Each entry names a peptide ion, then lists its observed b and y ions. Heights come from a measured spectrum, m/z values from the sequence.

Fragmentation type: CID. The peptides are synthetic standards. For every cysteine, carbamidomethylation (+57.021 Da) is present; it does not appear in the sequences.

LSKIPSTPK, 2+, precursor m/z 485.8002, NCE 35
201.123 | 3 b2+
216.626 | 5 y4++
244.166 | 9 y2+
329.218 | 18 b3+
385.742 | 44 y7++
429.258 | 30 y8++
432.245 | 1 y4+
442.302 | 51 b4+
529.298 | 100 y5+
642.382 | 41 y6+
727.435 | 7 b7+
770.477 | 13 y7+
824.488 | 2 b8+
857.509 | 4 y8+

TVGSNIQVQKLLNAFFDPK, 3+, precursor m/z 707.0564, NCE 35
244.166 | 5 y2+
506.261 | 1 y4+
572.304 | 1 b6+
584.838 | 2 b11++
641.380 | 2 b12++
653.329 | 3 y5+
660.869 | 6 y11++
698.401 | 1 b13++
724.366 | 3 y6+
733.920 | 5 b14++
774.433 | 6 y13++
799.431 | 2 b8+
807.454 | 2 b15++
830.975 | 1 y14++
838.409 | 9 y7+
880.988 | 2 b16++
887.996 | 3 y15++
931.512 | 4 y16++
938.502 | 16 b17++
951.493 | 5 y8+
960.023 | 100 y17++

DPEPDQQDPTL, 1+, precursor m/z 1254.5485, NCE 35
439.182 | 2 b4+
554.209 | 3 b5+
682.268 | 9 b6+
701.346 | 3 y6+
810.326 | 26 b7+
913.426 | 66 y8+
925.353 | 100 b8+
1022.406 | 2 b9+
1042.469 | 8 y9+
1123.454 | 17 b10+
1139.521 | 9 y10+

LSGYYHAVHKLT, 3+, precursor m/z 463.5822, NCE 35
201.123 | 11 b2+
334.708 | 1 y6++
361.245 | 3 y3+
396.687 | 5 b7++
403.238 | 2 y7++
421.208 | 1 b4+
446.222 | 7 b8++
484.769 | 6 y8++
498.303 | 3 y4+
514.751 | 2 b9++
566.301 | 4 y9++
578.799 | 12 b10++
584.271 | 3 b5+
594.812 | 100 y10++
597.372 | 2 y5+
635.341 | 10 b11++
638.328 | 67 y11++
668.409 | 1 y6+

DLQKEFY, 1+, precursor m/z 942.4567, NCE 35
357.177 | 13 b3+
458.192 | 1 y3+
485.272 | 11 b4+
586.287 | 23 y4+
614.314 | 68 b5+
714.346 | 8 y5+
761.383 | 100 b6+
827.430 | 12 y6+

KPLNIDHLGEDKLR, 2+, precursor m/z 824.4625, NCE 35
339.239 | 3 b3+
416.298 | 32 y3+
453.282 | 3 b4+
484.270 | 3 y8++
531.325 | 12 y4+
541.783 | 3 y9++
566.366 | 8 b5+
655.347 | 17 y11++
660.367 | 5 y5+
680.865 | 3 b12++
681.393 | 54 b6+
711.889 | 42 y12++
717.389 | 26 y6+
737.407 | 3 b13++
760.415 | 77 y13++
830.473 | 8 y7+
931.536 | 9 b8+
967.532 | 100 y8+
988.557 | 2 b9+
1082.559 | 28 y9+
1117.600 | 8 b10+
1195.643 | 11 y10+
1232.627 | 25 b11+
1309.686 | 28 y11+
1422.770 | 8 y12+
1473.806 | 3 b13+
1519.823 | 3 y13+

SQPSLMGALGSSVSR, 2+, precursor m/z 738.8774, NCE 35
216.098 | 2 b2+
262.151 | 1 y2+
448.251 | 4 y4+
513.267 | 2 b5+
535.283 | 5 y5+
592.305 | 17 y6+
631.332 | 100 y13++
644.307 | 5 b6+
701.329 | 1 b7+
705.389 | 6 y7+
772.366 | 3 b8+
776.426 | 3 y8+
833.448 | 14 y9+
885.450 | 9 b9+
942.471 | 4 b10+
964.488 | 10 y10+
1029.503 | 2 b11+
1077.572 | 2 y11+
1261.657 | 22 y13+

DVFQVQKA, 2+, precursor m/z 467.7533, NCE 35
215.103 | 38 b2+
218.150 | 31 y2+
223.142 | 2 y4++
287.171 | 7 y5++
346.208 | 17 y3+
360.706 | 42 y6++
362.171 | 15 b3+
410.240 | 2 y7++
423.229 | 100 b7++
445.277 | 29 y4+
490.230 | 17 b4+
573.336 | 18 y5+
589.298 | 37 b5+
717.357 | 51 b6+
720.404 | 93 y6+
845.452 | 5 b7+